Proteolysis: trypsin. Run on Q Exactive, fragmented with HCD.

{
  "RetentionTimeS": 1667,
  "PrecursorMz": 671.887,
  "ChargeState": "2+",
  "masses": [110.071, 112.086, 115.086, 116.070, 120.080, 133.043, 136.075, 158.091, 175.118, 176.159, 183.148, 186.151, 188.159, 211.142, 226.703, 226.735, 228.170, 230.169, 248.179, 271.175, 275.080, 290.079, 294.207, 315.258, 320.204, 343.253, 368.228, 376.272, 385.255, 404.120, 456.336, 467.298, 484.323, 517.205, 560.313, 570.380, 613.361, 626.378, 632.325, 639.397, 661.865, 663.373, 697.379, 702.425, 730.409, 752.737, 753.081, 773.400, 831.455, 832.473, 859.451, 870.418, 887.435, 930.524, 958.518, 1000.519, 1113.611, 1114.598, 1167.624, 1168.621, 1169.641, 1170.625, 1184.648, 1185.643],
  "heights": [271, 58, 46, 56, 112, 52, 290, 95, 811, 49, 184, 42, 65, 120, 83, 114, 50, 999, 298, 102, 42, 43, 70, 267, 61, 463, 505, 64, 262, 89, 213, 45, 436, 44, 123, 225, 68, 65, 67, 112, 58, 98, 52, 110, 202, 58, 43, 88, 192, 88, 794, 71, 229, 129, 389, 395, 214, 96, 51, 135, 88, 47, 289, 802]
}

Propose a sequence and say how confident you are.
1. [+229.1629]-LLNC[+57.0215]EVPLR [0.99]

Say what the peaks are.
112.09  immonium R-NH3
133.04  immonium C(cam)
158.09  y1-NH3
175.12  y1
183.15  int(PL-CO)
211.14  int(PL)
230.17  intact tag
271.18  y2-NH3
275.08  int(NC[+57.0215])
290.08  int(C[+57.0215]E)
315.26  a1
343.25  b1
368.23  y3-NH3
385.26  y3
404.12  int(NC[+57.0215]E)
456.34  b2
467.30  y4-NH3
484.32  y4
517.21  int(LNC[+57.0215]E)
570.38  b3
613.36  y5
663.37  prec-NH3^2
730.41  b4
773.40  y6
831.46  a5
832.47  a5+i
859.45  b5
887.44  y7
930.52  a6
958.52  b6
1000.52  y8

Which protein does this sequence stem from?
NADH dehydrogenase [ubiquinone] iron-sulfur protein 2 (NAD7, P93306), residues 89 to 97 (not unique: other genes encoding it, 2).

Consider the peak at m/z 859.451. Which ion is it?
The ion b5 gives the peak at m/z 859.451; it corresponds to the first 5 residues (LLNCE), charge 1+.

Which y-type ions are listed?
y1, y3, y4, y5, y6, y7 and y8.

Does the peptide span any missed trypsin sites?
The peptide contains none.